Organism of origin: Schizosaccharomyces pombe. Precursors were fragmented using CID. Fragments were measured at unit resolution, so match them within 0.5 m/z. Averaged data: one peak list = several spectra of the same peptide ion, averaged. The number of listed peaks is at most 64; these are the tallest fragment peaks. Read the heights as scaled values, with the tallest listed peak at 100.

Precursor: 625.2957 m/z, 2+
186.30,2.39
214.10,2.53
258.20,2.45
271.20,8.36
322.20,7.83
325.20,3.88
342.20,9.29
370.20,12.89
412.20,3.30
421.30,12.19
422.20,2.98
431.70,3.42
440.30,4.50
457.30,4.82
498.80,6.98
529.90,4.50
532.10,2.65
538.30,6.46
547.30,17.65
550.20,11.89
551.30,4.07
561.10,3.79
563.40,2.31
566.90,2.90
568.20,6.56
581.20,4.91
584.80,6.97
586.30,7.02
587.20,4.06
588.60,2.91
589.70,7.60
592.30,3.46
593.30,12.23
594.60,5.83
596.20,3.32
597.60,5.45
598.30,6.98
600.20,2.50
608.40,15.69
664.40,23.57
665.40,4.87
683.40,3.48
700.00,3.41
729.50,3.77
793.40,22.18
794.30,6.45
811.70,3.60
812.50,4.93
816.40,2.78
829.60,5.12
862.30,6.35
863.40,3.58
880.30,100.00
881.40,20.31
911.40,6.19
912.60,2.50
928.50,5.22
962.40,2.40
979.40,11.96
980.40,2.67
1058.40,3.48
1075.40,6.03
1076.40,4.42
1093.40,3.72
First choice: GVNVSENEVM[Oxidation]R, secure, 99%
Elemental formula: C49H84N16O20S
Matched intensity: 68%
Backbone bonds with an ion: 8 of 10
Species: Schizosaccharomyces pombe
Residues whose order the peaks leave open: G1-V2, M10-R11
Fragment matches: 322.20 (y2 +M[Oxidation]R), 421.30 (y3 +V), 550.20 (y4 +E), 664.40 (y5 +N), 793.40 (y6 +E), 880.30 (y7 +S), 979.40 (y8 +V), 1093.40 (y9 +N), 547.30 (y9++), 271.20 (b3 +GVN), 370.20 (b4 +V), 457.30 (b5 +S), 586.30 (b6 +E), 928.50 (b9 +NEV), 862.30 (y7-H2O), 962.40 (y8-NH3), 440.30 (b5-NH3), 568.20 (b6-H2O), 683.40 (b7-NH3), 812.50 (b8-NH3), 911.40 (b9-NH3), 1058.40 (b10-NH3), 342.20 (a4), 422.20 (y3 M+1), 551.30 (y4 M+1), 665.40 (y5 M+1), 794.30 (y6 M+1), 881.40 (y7 M+1), 912.60 (b9-NH3 M+1), 980.40 (y8 M+1)